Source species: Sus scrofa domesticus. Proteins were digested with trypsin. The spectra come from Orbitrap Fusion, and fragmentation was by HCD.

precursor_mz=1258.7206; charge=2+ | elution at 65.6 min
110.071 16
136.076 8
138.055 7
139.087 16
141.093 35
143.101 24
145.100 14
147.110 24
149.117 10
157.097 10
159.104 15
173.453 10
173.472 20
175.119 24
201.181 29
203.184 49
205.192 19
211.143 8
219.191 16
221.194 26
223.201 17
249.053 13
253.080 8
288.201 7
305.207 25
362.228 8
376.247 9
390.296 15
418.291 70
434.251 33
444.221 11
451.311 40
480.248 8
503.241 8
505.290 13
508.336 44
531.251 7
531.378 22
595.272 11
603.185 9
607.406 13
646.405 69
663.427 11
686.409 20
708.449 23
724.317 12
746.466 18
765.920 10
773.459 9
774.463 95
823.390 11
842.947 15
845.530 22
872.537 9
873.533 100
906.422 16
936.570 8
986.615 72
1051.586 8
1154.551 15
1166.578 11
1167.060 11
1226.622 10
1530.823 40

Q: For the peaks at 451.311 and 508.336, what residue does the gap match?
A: The gap comes to 57.025. The residue that fits is glycine (G), residue mass 57.021.

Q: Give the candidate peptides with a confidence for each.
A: [iTRAQ8plex]-LLDQVIPPIGDDEVTVGK[iTRAQ8plex] (very strong)

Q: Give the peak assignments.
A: VG internal (157.097) | IP internal (211.143) | a1 (390.296) | b1 (418.291) | y1 (451.311) | y2 (508.336) | b2 (531.378) | PPIGDD internal (595.272) | y3 (607.406) | b3 (646.405) | y4 (708.449) | a4 (746.466) | y12(2+) (765.920) | b4 (774.463) | b5 (873.533) | y6 (936.570) | b6 (986.615) | y7 (1051.586) | y12 (1530.823)

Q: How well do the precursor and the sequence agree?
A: Computed m/z 1258.7252, giving -3.7 ppm error.

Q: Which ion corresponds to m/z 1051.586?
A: The peak at m/z 1051.586 is the ion y7, which here means the last 7 residues (DEVTVGK), charge 1+.

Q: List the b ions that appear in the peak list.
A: b1, b2, b3, b4, b5 and b6.

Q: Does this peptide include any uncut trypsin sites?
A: No site was missed.